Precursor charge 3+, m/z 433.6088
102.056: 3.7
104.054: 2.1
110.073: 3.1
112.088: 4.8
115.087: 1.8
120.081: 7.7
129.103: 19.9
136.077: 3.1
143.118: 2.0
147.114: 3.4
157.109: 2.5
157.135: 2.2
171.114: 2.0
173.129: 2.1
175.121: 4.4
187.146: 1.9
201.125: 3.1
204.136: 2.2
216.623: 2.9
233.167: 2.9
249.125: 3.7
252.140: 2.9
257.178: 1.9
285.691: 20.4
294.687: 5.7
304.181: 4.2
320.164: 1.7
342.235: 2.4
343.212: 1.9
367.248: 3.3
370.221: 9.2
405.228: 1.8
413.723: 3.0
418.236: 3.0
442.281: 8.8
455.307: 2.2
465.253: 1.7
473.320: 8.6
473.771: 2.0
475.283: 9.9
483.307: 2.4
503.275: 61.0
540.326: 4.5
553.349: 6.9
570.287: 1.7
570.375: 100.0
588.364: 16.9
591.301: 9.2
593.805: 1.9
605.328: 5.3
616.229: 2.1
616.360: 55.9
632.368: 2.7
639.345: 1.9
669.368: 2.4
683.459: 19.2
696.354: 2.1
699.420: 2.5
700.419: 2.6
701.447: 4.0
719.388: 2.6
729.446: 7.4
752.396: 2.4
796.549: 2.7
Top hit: RFQAILPLRGK [99%]
Calculated mass: 1297.7983 Da
Intensity explained: 74%
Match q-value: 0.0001
Order taken from the database: R1-F2, L8-R9
Interpreted peaks: 147.114 [y1]; 204.136 [y2]; 473.320 [y4]; 570.375 [y5]; 285.691 [y5(2+)]; 683.459 [y6]; 342.235 [y6(2+)]; 796.549 [y7]; 304.181 [b2]; 216.623 [b3(2+)]; 503.275 [b4]; 252.140 [b4(2+)]; 616.360 [b5]; 729.446 [b6]; 129.103 [y1-H2O]; 343.212 [y3-NH3]; 553.349 [y5-NH3]; 475.283 [a4]; 588.364 [a5]; 701.447 [a6]; 367.248 [int(PLR)]; 112.088 [imm(R-NH3)]; 120.081 [imm(F)]
Probably mixed in: RVNLGETLDVGK/3 at m/z 434.25, with 370.221 [b3]; 483.307 [b4]; 540.326 [b5]; 632.368 [y6]; 669.368 [b6]

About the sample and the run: Biological source: Acididesulfobacillus acetoxydans. Sample conditions: strain: DSM 29876; material: cells; medium: anoxic basal medium with glycerol and yeast extract; time: mid-exponential phase; treatment: sulfate as electron acceptor (20 mM sulfate). The proteins had been digested by trypsin. Fragmentation by HCD; spectra measured on Orbitrap Exploris 480.